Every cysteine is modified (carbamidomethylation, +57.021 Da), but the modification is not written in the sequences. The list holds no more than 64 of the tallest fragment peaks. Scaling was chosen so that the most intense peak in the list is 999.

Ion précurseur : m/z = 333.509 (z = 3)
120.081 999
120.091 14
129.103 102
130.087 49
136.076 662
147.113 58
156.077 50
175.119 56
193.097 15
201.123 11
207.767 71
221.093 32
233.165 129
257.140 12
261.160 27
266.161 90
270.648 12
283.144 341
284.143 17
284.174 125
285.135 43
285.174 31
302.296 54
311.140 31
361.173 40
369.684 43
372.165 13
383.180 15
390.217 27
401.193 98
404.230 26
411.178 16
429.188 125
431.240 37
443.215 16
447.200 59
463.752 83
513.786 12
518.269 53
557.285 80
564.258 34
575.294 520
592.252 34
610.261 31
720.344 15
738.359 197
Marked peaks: 147.113 = y1 +K, 284.174 = y2 +H, 431.240 = y3 +F, 518.269 = y4 +S, 575.294 = y5 +G, 738.359 = y6 +Y, 369.684 = y6^2+, 443.215 = y7^2+ +F, 261.160 = b2 +IF, 129.103 = y1-H2O, 130.087 = y1-NH3, 266.161 = y2-H2O, 557.285 = y5-H2O, 720.344 = y6-H2O, 361.173 = y6-NH3^2+, 233.165 = a2, 193.097 = int. YG-CO, 221.093 = int. YG, 257.140 = int. FH-CO, 283.144 = int. FY-CO, 285.135 = int. FH, 311.140 = int. FY, 372.165 = int. SFH, 429.188 = int. GSFH, 120.081 = imm F, 136.076 = imm Y
Best hit: IFYGSFHK
How sure: 50%
Alternative assignments: LFYGSFHK (50%)

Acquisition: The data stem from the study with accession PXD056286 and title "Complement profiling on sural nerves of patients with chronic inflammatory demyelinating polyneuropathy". This one is from Homo sapiens. The sample: material: sural nerve. The protease here was trypsin. Mass spectrometer: Q Exactive HF. Fragmentation method: HCD.